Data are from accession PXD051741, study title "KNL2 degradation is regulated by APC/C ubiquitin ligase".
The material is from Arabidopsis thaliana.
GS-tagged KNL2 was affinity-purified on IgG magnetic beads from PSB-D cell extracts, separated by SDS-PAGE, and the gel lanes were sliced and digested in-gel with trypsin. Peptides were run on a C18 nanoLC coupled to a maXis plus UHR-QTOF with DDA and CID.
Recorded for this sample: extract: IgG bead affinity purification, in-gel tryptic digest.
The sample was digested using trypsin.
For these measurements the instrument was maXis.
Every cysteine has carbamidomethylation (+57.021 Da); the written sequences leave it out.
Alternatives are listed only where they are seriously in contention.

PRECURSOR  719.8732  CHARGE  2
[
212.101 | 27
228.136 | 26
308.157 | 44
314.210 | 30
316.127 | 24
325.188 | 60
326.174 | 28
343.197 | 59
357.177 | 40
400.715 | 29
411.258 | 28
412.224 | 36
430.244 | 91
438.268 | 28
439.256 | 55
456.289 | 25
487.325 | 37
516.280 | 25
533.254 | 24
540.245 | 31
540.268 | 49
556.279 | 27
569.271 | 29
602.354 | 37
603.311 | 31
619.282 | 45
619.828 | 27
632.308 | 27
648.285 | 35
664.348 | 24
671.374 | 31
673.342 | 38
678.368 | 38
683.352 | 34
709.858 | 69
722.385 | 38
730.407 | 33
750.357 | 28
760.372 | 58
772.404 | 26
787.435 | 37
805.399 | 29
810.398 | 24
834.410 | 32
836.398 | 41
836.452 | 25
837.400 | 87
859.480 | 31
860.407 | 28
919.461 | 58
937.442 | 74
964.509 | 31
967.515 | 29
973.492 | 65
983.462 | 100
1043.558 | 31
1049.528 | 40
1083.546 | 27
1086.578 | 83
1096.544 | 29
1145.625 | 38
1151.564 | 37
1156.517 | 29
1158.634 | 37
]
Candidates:
- QTLLFSATM[Oxidation]PWK [0.90]
Formula: C67H103N15O18S; Monoisotopic mass: 1437.7326 Da; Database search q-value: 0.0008; Stretches of unproven order: Q1-L3, S6-M9, P10-K12
Ion assignments:
430.24,y3
836.40,y7
983.46,y8
1096.54,y9
343.20,b3
919.46,y8-CH4SO
540.27,y9-NH3++
212.10,b2-H2O
325.19,b3-H2O
326.17,b3-NH3
438.27,b4-H2O
439.26,b4-NH3